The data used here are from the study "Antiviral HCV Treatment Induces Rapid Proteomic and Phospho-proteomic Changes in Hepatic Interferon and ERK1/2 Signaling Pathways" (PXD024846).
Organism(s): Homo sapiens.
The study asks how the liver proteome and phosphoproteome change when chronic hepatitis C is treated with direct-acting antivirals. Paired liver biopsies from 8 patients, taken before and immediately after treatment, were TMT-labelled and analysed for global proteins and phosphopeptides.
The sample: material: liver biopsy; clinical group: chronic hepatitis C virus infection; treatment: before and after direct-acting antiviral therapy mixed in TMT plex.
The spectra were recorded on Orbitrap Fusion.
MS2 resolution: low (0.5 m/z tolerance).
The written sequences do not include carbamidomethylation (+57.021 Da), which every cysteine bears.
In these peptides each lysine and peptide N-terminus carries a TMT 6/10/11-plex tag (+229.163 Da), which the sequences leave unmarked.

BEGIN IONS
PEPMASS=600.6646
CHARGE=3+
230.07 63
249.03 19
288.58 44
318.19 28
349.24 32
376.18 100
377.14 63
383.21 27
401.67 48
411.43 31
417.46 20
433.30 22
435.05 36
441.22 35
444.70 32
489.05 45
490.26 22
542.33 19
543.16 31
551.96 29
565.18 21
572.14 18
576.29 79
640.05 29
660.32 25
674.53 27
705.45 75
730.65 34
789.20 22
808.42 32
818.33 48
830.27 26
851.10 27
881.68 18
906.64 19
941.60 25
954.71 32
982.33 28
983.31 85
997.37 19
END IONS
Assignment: SLET[+79.9663]EILESLK 65% or S[+79.9663]LETEILESLK 30%
The peaks do not settle the modification site.
Source protein: Nestin (NES, P48681)
Peak labels, taking the likeliest candidate: 376.18 y1+, 489.05 y2+, 576.29 y3+, 288.58 y3++, 705.45 y4+, 818.33 y5+, 435.05 b5++, 982.33 b6+, 997.37 b7-H3PO4+